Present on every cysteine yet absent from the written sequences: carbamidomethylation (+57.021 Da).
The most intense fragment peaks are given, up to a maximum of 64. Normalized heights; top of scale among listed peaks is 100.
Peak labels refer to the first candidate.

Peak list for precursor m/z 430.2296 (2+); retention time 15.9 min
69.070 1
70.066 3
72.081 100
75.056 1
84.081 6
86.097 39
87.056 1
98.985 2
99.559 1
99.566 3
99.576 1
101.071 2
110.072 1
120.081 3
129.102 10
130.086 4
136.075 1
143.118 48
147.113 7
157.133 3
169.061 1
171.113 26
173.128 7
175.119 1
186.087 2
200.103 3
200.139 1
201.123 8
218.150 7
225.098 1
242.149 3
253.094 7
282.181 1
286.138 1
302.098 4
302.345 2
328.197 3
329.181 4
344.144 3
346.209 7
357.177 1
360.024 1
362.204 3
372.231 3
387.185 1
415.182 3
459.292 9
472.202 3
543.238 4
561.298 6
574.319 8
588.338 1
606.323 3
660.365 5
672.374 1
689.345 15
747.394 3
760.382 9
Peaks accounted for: V immonium (72.081); K-NH3 immonium (84.081); L/I immonium (86.097); Q immonium (101.071); y_1-H2O (129.102); y_1-NH3 (130.086); a_2 (143.118); y_1 (147.113); b_2 (171.113); internal QA (200.103); y_2-H2O (200.139); y_2-NH3 (201.123); y_2 (218.150); internal IQ (242.149); b_3 (286.138); internal ADD (302.098); y_3-H2O (328.197); y_3-NH3 (329.181); internal DDI (344.144); y_3 (346.209); internal DIQ (357.177); internal ADDI (415.182); y_4 (459.292); internal DDIQ (472.202); y_5 (574.319); y_6 (689.345); y_7 (760.382)
Best hit: VADDIQAK
Conf.: near certain
Mods: none
Calculated monoisotopic mass: 858.4447 Da
Precursor mass error: -0.1 ppm
Bonds covered: 7 of 7
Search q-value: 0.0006
Measured neutral mass: 858.445 Da
Residues the ladder does not order: none
Looks chimeric with: ISVAQGASK, charge 2, m/z 430.75; its peaks: y_4 (362.204); y_6 (561.298); y_7 (660.365); y_8 (747.394)

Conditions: Proteolysis was carried out with trypsin.